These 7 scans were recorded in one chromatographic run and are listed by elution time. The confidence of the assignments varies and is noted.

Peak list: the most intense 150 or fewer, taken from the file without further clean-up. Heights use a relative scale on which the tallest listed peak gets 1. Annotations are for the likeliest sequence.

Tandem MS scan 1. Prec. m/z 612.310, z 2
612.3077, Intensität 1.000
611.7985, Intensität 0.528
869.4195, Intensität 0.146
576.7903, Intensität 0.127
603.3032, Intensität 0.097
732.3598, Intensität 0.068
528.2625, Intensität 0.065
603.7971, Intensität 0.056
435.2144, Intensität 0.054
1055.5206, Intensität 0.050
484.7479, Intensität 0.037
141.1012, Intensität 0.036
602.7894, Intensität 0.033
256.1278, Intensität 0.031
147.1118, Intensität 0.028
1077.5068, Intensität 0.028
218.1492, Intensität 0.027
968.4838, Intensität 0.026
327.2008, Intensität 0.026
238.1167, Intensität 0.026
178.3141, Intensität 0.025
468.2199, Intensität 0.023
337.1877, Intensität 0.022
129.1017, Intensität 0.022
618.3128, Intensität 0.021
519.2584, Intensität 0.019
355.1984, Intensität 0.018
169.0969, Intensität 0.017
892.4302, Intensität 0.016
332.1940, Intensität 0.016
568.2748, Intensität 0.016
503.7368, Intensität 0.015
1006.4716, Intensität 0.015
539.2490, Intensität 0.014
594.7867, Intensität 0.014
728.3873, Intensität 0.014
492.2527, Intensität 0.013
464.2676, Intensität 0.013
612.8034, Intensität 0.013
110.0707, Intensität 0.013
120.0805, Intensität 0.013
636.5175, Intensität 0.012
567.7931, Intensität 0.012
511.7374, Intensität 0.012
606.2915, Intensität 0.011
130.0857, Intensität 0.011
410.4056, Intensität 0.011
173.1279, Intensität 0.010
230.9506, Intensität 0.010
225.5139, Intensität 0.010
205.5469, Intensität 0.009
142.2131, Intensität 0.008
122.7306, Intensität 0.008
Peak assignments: 147.1118 y1+ +K, 218.1492 y2+ +A, 332.1940 y3+ +N, 618.3128 y6+ +TNA, 732.3598 y7+ +N, 869.4195 y8+ +H, 435.2144 y8++, 968.4838 y9+ +V, 484.7479 y9++, 1055.5206 y10+ +S, 528.2625 y10++, 576.7903 y11++ +P, 169.0969 b2+ +AP, 256.1278 b3+ +S, 355.1984 b4+ +V, 492.2527 b5+ +H, 606.2915 b6+ +N, 892.4302 b9+ +TNA, 1006.4716 b10+ +N, 503.7368 b10++, 1077.5068 b11+ +A, 539.2490 b11++, 129.1017 y1-H2O+, 130.0857 y1-NH3+, 519.2584 y10-H2O++, 567.7931 y11-H2O++, 568.2748 y11-NH3++, 238.1167 b3-H2O+, 337.1877 b4-H2O+, 141.1012 a2+, 327.2008 a4+, 603.3032 precursor-H2O++, 603.7971 precursor-NH3++, 612.3077 precursor++, 110.0707 H immonium
Candidate: APSVHNTNANAK
Match confidence: very strong
Calculated mass: 1222.6054 Da; Intensity explained: 74%; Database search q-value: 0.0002; Observed mass: 1222.605 Da

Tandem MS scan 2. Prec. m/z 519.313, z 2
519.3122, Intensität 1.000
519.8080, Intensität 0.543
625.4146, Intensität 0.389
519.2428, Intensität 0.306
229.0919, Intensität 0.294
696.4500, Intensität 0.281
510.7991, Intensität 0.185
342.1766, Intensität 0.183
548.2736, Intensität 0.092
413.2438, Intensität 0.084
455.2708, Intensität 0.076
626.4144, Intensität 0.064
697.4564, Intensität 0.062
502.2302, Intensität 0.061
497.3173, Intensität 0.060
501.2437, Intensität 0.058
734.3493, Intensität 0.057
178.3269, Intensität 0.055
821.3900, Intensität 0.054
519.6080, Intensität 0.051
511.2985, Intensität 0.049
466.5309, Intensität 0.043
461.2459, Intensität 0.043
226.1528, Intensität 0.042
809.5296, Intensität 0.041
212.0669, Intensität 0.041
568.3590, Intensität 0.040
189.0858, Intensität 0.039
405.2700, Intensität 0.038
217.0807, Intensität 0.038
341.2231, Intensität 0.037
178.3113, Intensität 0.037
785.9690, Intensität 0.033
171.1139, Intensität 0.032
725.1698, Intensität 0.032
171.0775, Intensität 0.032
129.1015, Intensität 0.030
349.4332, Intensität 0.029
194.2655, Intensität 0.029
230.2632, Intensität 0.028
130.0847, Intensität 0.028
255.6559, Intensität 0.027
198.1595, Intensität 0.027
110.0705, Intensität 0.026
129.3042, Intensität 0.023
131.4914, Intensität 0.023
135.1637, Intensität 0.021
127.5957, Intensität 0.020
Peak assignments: 625.4146 y5+, 696.4500 y6+ +A, 809.5296 y7+ +I, 405.2700 y7++, 229.0919 b2+ +NN, 342.1766 b3+ +I, 129.1015 y1-H2O+, 130.0847 y1-NH3+, 212.0669 b2-NH3+, 510.7991 precursor-NH3++, 519.3122 precursor++, 198.1595 internal-PK-CO, 226.1528 internal-PK, 511.2985 precursor-NH3++ isotope, 626.4144 y5+ isotope, 697.4564 y6+ isotope
Candidate: NNIAPKPRK
Match confidence: weak
Observed mass: 1036.611 Da

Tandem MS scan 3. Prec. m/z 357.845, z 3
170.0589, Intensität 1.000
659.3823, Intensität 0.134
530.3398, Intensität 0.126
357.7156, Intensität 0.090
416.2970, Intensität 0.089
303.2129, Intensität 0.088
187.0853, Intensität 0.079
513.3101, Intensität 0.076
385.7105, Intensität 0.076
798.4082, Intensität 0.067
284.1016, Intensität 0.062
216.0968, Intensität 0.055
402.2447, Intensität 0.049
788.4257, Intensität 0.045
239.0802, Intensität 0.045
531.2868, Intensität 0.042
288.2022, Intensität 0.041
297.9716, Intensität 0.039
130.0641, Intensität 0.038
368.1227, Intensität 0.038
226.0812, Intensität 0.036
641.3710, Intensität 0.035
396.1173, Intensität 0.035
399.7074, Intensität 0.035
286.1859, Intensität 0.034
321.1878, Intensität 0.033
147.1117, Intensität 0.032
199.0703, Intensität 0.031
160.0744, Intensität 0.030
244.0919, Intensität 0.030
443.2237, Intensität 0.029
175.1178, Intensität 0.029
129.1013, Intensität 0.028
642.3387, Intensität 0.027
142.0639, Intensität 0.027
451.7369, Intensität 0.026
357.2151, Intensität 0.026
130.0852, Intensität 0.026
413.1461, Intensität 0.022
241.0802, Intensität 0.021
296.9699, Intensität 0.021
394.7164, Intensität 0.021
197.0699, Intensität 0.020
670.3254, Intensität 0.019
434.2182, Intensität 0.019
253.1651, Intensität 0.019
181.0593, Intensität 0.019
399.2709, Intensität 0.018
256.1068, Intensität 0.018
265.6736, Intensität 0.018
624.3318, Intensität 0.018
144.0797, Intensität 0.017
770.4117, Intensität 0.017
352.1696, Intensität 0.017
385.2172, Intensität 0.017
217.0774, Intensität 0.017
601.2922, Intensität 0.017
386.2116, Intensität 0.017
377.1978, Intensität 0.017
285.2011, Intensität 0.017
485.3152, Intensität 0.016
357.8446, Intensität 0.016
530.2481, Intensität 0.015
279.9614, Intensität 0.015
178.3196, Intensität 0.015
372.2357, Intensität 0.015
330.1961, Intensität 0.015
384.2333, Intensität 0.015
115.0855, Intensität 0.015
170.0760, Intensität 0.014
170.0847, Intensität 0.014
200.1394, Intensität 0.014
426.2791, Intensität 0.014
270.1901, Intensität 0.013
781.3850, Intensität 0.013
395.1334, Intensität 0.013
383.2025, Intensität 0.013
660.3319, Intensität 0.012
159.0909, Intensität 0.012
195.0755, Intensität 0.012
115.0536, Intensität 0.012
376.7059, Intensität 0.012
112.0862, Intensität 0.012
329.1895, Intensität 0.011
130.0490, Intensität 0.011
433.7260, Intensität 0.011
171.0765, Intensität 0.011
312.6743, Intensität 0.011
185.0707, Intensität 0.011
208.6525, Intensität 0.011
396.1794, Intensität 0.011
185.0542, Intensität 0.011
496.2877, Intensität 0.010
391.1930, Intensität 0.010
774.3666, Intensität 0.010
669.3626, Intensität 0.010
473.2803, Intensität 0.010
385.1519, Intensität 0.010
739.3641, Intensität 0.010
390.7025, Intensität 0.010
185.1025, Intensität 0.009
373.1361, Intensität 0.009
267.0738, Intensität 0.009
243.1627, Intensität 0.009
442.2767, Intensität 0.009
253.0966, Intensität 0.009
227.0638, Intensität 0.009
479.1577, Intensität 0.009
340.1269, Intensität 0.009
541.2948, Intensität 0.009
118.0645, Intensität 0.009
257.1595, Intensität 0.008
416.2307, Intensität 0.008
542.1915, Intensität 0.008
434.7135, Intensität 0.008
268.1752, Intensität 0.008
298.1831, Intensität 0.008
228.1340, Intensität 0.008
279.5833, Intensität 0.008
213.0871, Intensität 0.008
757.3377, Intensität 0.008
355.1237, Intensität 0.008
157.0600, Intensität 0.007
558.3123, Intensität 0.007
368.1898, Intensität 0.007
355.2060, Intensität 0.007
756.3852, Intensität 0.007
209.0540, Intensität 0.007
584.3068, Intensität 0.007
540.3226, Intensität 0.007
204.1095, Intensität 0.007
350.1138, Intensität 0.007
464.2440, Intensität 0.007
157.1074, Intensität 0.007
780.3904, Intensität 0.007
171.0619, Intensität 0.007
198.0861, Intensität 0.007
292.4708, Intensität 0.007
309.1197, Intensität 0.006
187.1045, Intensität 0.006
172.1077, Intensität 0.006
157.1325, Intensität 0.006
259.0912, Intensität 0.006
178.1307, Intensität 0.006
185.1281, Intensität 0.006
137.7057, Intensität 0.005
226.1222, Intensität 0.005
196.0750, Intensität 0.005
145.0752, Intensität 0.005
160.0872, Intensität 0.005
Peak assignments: 147.1117 y1+ +K, 303.2129 y2+ +R, 416.2970 y3+ +I, 208.6525 y3++, 530.3398 y4+ +N, 265.6736 y4++, 659.3823 y5+ +E, 330.1961 y5++, 788.4257 y6+ +E, 394.7164 y6++, 443.2237 y7++ +N(-17.03), 284.1016 b2+ +WN(-17.03), 413.1461 b3+ +E, 542.1915 b4+ +E, 129.1013 y1-H2O+, 130.0852 y1-NH3+, 285.2011 y2-H2O+, 286.1859 y2-NH3+, 399.2709 y3-NH3+, 200.1394 y3-NH3++, 513.3101 y4-NH3+, 257.1595 y4-NH3++, 641.3710 y5-H2O+, 321.1878 y5-H2O++, 770.4117 y6-H2O+, 385.7105 y6-H2O++, 434.2182 y7-H2O++, 434.7135 y7-NH3++, 267.0738 b2-NH3+, 395.1334 b3-H2O+, 396.1173 b3-NH3+, 256.1068 a2+, 385.1519 a3+, 352.1696 precursor-NH3+++, 357.8446 precursor+++, 355.1237 internal-EEN-H2O, 373.1361 internal-EEN, 384.2333 internal-NIR, 112.0862 R-NH3 immonium, 159.0909 W immonium, 386.2116 y6-H2O++ isotope
Candidate: WN(-17.03)EENIRK
Match confidence: moderate
Observed mass: 1070.513 Da

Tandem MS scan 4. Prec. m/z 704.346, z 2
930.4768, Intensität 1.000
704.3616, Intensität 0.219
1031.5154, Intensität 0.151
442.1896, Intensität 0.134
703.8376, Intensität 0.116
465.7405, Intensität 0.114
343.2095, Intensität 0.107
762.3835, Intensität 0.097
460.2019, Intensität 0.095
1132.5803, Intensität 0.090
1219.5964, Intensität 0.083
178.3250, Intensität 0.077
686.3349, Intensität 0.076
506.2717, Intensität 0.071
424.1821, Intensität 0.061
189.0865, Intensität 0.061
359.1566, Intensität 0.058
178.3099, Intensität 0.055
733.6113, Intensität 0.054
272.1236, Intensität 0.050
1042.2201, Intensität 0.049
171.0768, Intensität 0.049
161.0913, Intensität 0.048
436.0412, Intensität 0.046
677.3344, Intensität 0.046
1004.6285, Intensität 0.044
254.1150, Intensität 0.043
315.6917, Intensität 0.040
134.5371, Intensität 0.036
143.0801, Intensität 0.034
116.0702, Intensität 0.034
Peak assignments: 343.2095 y3+ +PAR, 506.2717 y4+ +Y, 762.3835 y6+ +QQ, 930.4768 y8+ +PA, 465.7405 y8++, 1031.5154 y9+ +T, 1132.5803 y10+ +T, 1219.5964 y11+ +S, 189.0865 b2+ +ST, 171.0768 b2-H2O+, 359.1566 b4-H2O+, 460.2019 b5-H2O+, 161.0913 a2+
Candidate: STSTTPAQQYPAR
Match confidence: very strong
Calculated mass: 1406.6790 Da; Intensity explained: 62%; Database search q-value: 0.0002; Source protein: BY PROTMAP: gi|472588334|gb|EMS25806.1| lupus La protein [Rhodosporidium toruloides NP11] gi|647396121|emb|CDR38144.1| RHTO0S03e04522g1_1 [Rhodosporidium toruloides] (FGENESH: predicted gene_1.683, A0A0K3C894); Observed mass: 1406.677 Da

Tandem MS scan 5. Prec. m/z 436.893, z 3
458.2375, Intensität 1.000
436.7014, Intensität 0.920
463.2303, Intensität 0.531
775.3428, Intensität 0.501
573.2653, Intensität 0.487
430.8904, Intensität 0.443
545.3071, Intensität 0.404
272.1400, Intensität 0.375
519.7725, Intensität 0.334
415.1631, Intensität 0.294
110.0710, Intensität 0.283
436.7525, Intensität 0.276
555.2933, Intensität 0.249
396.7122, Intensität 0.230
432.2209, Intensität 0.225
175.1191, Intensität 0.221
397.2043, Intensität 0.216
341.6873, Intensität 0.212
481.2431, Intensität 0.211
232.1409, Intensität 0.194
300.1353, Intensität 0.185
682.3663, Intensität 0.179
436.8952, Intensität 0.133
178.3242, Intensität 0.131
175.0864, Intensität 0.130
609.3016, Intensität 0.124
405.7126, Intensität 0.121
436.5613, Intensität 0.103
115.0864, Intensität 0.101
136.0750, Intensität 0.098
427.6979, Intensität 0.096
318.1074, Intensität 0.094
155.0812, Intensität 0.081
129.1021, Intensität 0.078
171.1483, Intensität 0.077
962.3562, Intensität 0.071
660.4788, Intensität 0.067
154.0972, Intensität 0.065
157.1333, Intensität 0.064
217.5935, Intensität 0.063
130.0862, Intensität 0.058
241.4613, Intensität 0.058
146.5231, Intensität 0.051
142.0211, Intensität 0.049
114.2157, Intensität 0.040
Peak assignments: 175.1191 y1+ +R, 432.2209 y3+ +QQ(+0.98), 545.3071 y4+ +I, 682.3663 y5+ +H, 341.6873 y5++, 405.7126 y6++ +Q, 463.2303 y7++ +D, 519.7725 y8++ +L, 555.2933 y9++ +A, 397.2043 y6-NH3++, 481.2431 b5-H2O+, 609.3016 b6-H2O+, 430.8904 precursor-H2O+++, 436.8952 precursor+++, 110.0710 H immonium
Candidate: QAALDQHIQQ(+0.98)R
Match confidence: moderate
Runners-up: QAALDQHIQ(+0.98)QR (very weak)
Observed mass: 1307.657 Da

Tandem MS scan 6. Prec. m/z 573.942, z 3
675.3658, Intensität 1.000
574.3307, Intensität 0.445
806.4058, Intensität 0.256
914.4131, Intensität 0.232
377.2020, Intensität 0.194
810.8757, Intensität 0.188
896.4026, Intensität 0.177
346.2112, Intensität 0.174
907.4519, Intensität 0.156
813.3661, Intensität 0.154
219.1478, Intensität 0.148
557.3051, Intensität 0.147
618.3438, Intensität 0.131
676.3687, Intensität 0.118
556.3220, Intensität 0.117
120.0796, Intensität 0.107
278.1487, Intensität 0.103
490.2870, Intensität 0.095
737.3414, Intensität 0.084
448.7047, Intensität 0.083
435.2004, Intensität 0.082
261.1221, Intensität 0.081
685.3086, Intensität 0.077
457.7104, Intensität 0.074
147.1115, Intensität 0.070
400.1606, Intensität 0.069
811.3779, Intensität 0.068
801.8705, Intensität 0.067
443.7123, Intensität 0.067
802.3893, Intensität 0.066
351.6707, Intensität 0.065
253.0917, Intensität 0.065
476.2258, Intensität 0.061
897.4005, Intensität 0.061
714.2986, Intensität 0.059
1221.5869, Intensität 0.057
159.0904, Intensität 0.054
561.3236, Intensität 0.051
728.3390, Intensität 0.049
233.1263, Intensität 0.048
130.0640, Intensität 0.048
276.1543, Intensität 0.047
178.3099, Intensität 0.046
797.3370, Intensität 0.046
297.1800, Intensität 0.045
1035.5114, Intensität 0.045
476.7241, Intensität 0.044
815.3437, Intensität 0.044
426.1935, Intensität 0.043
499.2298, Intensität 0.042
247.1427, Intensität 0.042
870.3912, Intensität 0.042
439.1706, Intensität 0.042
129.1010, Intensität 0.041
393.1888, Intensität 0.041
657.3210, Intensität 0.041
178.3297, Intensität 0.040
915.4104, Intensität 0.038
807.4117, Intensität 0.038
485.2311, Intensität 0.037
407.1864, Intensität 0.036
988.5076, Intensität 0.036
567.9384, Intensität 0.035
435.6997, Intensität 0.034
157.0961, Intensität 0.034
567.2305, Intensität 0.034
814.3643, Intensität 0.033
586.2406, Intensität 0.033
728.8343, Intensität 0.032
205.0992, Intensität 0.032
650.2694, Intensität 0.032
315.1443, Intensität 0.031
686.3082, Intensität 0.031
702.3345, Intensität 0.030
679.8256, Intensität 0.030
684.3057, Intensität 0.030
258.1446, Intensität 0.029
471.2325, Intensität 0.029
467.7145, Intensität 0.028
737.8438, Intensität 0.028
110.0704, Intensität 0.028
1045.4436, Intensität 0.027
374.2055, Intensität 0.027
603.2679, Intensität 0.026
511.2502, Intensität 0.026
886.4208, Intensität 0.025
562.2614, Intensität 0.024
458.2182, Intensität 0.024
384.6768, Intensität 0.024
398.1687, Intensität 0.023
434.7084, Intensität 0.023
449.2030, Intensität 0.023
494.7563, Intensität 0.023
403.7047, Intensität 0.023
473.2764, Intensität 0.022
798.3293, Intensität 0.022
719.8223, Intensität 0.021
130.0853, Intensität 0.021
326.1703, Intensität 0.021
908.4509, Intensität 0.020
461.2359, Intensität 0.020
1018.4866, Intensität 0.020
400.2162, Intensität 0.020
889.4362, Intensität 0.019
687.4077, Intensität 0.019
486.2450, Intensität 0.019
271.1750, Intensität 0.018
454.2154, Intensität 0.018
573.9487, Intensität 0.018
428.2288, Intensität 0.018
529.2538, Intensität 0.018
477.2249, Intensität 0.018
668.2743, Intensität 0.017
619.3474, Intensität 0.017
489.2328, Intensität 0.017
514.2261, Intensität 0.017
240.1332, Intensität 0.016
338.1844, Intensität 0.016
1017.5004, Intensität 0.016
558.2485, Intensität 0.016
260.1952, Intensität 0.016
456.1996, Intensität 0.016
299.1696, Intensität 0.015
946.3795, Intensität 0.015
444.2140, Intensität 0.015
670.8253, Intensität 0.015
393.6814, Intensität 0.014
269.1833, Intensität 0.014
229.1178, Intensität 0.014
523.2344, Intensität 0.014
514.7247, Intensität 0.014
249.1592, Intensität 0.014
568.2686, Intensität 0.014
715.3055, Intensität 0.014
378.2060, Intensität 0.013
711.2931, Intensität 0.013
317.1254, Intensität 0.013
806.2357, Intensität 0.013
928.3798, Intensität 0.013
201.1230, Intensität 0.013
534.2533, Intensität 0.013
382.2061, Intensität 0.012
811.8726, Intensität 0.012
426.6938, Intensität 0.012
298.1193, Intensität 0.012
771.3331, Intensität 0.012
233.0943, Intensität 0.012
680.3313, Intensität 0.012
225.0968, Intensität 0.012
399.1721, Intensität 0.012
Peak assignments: 147.1115 y1+ +K, 276.1543 y2+ +E, 377.2020 y3+ +T, 490.2870 y4+ +I, 561.3236 y5+ +A, 618.3438 y6+ +G, 675.3658 y7+ +G, 338.1844 y7++, 806.4058 y8+ +M, 403.7047 y8++, 907.4519 y9+ +T, 1035.5114 y10+ +Q, 1221.5869 y11+ +W, 679.8256 y12++ +H, 737.3414 y13++ +D, 810.8757 y14++ +F, 247.1427 b2+ +VF, 499.2298 b4+ +DH, 685.3086 b5+ +W, 813.3661 b6+ +Q, 407.1864 b6++, 914.4131 b7+ +T, 457.7104 b7++, 1045.4436 b8+ +M, 523.2344 b8++, 129.1010 y1-H2O+, 130.0853 y1-NH3+, 258.1446 y2-H2O+, 889.4362 y9-H2O+, 1017.5004 y10-H2O+, 1018.4866 y10-NH3+, 670.8253 y12-H2O++, 728.3390 y13-H2O++, 801.8705 y14-H2O++, 896.4026 b7-H2O+, 448.7047 b7-H2O++, 514.2261 b8-H2O++, 219.1478 a2+, 471.2325 a4+, 886.4208 a7+, 567.9384 precursor-H2O+++, 205.0992 internal-TM-CO, 225.0968 internal-DH-CO, 233.0943 internal-TM, 253.0917 internal-DH, 299.1696 internal-GGAI, 315.1443 internal-WQ, 317.1254 internal-MGGA, 400.1606 internal-FDH, 439.1706 internal-DHW, 567.2305 internal-DHWQ, 586.2406 internal-FDHW, 110.0704 H immonium, 120.0796 F immonium, 159.0904 W immonium, 378.2060 y3+ isotope, 449.2030 b7-H2O++ isotope, 514.7247 b8-H2O++ isotope, 568.2686 precursor-H2O+++ isotope, 619.3474 y6+ isotope, 676.3687 y7+ isotope, 680.3313 y12++ isotope, 686.3082 b5+ isotope, 728.8343 y13-H2O++ isotope, 737.8438 y13++ isotope, 807.4117 y8+ isotope, 811.3779 y14++ isotope, 811.8726 y14++ 2nd isotope, 814.3643 b6+ isotope, 897.4005 b7-H2O+ isotope, 908.4509 y9+ isotope, 915.4104 b7+ isotope
Candidate: VFDHWQTMGGAITEK
Match confidence: very strong
Calculated mass: 1718.8086 Da; Intensity explained: 62%; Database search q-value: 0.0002; Observed mass: 1718.804 Da

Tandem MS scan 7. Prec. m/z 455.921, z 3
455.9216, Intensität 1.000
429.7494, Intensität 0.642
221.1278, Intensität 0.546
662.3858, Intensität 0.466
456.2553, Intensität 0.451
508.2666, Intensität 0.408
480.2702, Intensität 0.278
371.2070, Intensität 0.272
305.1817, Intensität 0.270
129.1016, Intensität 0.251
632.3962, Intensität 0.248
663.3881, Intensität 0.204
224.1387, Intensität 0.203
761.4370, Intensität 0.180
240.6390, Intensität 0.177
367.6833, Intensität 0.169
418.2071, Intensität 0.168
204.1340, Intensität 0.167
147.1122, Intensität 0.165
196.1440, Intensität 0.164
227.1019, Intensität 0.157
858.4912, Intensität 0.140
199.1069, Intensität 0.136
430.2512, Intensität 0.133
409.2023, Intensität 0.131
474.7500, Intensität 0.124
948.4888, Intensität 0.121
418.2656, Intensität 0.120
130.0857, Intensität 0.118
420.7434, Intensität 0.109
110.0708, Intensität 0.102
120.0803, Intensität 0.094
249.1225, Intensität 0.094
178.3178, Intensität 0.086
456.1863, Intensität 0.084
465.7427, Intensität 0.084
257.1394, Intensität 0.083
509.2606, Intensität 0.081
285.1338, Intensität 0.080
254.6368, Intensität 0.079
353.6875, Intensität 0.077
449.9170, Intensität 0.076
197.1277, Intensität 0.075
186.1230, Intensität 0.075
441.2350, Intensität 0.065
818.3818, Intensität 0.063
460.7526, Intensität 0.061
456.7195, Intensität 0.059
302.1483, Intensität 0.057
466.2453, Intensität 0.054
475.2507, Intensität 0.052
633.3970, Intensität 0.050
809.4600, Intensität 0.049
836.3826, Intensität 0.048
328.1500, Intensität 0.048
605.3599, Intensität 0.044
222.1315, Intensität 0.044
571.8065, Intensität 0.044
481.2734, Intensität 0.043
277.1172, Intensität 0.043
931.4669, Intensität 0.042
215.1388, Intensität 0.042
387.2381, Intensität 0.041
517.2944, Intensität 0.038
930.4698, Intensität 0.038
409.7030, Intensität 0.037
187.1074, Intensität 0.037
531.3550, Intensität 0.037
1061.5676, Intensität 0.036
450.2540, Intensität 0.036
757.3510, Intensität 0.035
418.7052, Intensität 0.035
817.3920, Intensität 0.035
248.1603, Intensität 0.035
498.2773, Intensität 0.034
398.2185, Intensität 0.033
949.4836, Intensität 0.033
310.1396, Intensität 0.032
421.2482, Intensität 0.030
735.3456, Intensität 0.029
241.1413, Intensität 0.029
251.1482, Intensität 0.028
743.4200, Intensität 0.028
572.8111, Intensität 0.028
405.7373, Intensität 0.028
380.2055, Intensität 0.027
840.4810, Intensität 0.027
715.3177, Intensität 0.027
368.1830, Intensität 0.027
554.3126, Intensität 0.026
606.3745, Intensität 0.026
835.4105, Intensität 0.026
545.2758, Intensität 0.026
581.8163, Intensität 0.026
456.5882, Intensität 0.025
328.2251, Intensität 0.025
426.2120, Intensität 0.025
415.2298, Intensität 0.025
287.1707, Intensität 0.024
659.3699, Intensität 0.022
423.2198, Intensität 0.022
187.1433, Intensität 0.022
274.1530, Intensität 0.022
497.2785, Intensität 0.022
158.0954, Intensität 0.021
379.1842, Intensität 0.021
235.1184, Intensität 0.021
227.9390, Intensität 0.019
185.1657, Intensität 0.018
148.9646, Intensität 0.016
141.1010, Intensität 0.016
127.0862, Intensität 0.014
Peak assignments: nothing assigned
Candidate: no reliable match
Observed mass: 1364.741 Da

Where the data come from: Organisms in this study: Yarrowia lipolytica and Rhodotorula toruloides. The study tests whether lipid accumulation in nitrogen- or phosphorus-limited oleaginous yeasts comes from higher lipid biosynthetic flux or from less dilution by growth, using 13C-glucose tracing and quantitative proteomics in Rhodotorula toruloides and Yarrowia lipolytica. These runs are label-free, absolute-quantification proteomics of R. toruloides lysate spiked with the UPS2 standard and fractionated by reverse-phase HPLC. Sample details: strain: IFO0880; material: cells; method: label-free data-dependent acquisition, Orbitrap Fusion Lumos. Proteolysis was carried out with trypsin. Acquired with HCD fragmentation.